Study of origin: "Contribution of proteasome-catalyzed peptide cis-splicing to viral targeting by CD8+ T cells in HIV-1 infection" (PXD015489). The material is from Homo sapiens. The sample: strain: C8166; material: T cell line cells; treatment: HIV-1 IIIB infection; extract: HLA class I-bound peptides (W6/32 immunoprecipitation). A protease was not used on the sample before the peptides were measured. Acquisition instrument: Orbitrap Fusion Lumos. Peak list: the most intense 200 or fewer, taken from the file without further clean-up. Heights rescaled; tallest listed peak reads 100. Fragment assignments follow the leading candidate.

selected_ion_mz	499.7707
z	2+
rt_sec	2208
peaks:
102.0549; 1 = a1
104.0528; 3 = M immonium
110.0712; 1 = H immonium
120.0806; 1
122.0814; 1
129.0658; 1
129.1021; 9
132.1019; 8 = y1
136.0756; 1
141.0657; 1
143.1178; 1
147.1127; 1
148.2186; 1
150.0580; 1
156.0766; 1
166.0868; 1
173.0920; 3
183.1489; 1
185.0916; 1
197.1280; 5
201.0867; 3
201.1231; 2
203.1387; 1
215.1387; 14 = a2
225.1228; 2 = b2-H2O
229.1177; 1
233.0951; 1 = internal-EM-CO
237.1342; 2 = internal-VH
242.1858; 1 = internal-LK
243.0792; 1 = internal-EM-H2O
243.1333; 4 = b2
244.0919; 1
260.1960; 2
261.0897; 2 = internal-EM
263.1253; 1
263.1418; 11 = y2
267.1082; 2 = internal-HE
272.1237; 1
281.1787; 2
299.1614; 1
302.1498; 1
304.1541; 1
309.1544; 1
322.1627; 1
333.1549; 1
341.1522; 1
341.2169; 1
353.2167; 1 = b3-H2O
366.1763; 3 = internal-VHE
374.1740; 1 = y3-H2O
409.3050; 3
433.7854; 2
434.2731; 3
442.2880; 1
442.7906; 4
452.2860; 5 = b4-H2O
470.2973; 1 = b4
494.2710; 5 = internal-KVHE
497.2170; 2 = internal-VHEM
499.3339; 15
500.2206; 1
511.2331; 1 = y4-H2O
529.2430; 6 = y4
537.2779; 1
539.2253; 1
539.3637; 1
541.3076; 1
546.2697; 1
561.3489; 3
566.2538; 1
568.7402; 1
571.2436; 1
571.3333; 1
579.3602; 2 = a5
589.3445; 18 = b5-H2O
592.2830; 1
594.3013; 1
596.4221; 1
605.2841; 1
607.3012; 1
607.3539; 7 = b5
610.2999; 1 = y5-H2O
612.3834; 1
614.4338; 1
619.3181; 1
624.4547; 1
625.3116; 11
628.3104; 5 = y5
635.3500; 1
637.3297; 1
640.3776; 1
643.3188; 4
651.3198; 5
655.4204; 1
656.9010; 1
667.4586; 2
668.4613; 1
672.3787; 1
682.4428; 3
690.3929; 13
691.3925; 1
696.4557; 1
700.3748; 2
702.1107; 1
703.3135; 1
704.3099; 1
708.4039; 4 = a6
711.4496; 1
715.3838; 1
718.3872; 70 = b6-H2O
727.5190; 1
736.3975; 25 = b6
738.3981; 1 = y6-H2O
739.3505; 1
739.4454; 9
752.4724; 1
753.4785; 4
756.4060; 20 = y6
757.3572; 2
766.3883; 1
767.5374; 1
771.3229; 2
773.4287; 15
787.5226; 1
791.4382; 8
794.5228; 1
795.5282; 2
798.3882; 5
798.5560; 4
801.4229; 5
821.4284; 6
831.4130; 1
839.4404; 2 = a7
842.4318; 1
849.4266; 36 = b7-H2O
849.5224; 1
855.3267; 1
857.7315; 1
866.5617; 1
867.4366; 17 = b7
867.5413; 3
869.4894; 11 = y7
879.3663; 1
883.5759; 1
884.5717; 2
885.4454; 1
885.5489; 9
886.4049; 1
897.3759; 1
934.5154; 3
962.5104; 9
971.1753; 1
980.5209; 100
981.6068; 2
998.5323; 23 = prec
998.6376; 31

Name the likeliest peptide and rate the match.
ELKVHEML (secure, 99%)

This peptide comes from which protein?
NudC domain-containing protein 3 (NUDCD3, Q8IVD9), residues 324 to 331.

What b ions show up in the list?
b2, b4, b5, b6 and b7.

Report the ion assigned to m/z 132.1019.
That's y1 at m/z 132.1019, in other words the last residue (L), charge 1+.